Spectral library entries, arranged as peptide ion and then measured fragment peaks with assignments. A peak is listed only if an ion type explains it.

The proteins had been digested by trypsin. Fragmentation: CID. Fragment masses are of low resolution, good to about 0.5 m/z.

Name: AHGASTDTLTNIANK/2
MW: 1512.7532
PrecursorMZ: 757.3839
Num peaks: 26
332.2 11 y3
445.3 5 y4
559.3 6 y5
640.3 15 b7
641.3 6 b7+i
660.4 19 y6
722.1 52 y14²⁺
748.1 39 prec-H2O²⁺
854.3 18 b9
874.5 28 y8
875.5 8 y8+i
955.4 8 b10
989.6 19 y9
990.5 9 y9+i
1090.6 17 y10
1091.6 12 y10+i
1177.6 33 y11
1178.6 21 y11+i
1182.6 25 b12
1183.7 11 b12+i
1248.7 15 y12
1249.7 9 y12+i
1253.6 16 b13
1254.7 9 b13+i
1305.6 100 y13
1306.7 57 y13+i
Confidence in the match: high